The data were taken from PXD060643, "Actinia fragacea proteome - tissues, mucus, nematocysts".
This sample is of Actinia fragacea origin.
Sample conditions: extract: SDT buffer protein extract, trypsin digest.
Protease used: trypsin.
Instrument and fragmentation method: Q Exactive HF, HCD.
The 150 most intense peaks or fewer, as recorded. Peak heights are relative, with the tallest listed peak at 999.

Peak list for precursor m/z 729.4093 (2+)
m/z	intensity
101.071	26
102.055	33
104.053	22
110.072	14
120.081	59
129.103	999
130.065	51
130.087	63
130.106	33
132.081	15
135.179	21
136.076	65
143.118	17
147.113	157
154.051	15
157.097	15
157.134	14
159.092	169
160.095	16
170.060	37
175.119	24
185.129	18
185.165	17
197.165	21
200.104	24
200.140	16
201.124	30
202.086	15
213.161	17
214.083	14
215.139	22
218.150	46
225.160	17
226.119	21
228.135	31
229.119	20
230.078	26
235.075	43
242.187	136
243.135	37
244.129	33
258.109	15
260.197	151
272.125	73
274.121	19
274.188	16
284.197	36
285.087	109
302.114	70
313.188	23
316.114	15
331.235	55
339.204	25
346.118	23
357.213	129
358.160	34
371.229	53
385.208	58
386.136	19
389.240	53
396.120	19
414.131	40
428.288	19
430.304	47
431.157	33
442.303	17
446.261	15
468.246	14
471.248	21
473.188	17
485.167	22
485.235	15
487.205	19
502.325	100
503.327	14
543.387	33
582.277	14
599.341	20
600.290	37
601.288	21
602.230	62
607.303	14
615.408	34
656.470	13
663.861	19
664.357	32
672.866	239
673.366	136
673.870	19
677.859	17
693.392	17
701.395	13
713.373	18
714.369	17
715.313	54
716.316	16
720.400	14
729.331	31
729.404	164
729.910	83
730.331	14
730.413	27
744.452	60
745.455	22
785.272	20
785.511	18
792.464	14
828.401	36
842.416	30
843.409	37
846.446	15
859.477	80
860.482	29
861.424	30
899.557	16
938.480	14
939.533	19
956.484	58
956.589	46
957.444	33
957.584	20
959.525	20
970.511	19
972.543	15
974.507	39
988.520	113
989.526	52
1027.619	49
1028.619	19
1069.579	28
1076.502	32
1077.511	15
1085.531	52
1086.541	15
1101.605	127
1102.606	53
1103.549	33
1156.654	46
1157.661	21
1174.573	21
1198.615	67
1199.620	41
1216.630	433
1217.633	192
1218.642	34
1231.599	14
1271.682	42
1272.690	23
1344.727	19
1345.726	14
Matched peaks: nothing assigned
Candidate: no reliable match
Observed mass: 1456.804 Da